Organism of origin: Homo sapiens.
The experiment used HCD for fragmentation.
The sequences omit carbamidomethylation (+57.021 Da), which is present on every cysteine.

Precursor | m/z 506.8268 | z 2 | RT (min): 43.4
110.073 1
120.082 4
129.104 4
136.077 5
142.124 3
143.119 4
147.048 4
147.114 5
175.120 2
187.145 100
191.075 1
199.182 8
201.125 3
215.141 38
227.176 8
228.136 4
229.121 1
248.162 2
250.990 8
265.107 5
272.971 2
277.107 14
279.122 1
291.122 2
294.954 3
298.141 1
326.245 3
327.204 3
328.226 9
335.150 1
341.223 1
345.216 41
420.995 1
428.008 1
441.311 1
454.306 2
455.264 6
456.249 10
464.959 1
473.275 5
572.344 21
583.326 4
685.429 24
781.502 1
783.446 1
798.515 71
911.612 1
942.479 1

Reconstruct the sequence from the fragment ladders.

With a charge of 2+, the precursor at m/z 506.8268 amounts to 1011.639 Da as a neutral molecule.

y series from the C-terminal end, starting value H2O + H+ (19.018):
y1 147.114: +128.096 = K
y2 248.162: +101.048 = T
y3 345.216: +97.054 = P
y4 473.275: +128.059 = Q
y5 572.344: +99.069 = V
y6 685.429: +113.085 = L/I
y7 798.515: +113.086 = L/I
End of the y ladder to MH+: 214.13 = maybe L/I + T; order not shown

Stepping through the b ions from the N-terminus, beginning from a proton (1.007):
b2 215.141: +214.134 = maybe L/I + T; order not shown
b3 328.226: +113.085 = L/I
b4 441.311: +113.085 = L/I

Result: [214.134 Da]LLVQPTK, incomplete where a mass is shown. I and L are not distinguished.

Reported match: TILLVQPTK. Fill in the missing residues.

TI accounts for the 214.134 gap (calc. 214.132).
Whole peptide: calculated 1011.633 Da, measured 1011.639.

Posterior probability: 0.99
Assignments:
y(1)-H2O: 129.104
y(1): 147.114
a(2): 187.145
int(IL-CO): 199.182
b(2): 215.141
int(IL): 227.176
y(4)-H2O(2+): 228.136
y(2): 248.162
int(LLV): 326.245
y(3)-H2O: 327.204
b(3): 328.226
int(LVQ): 341.223
y(3): 345.216
b(4): 441.311
int(LLVQ): 454.306
y(4)-H2O: 455.264
y(4)-NH3: 456.249
y(4): 473.275
y(5): 572.344
y(6): 685.429
y(7): 798.515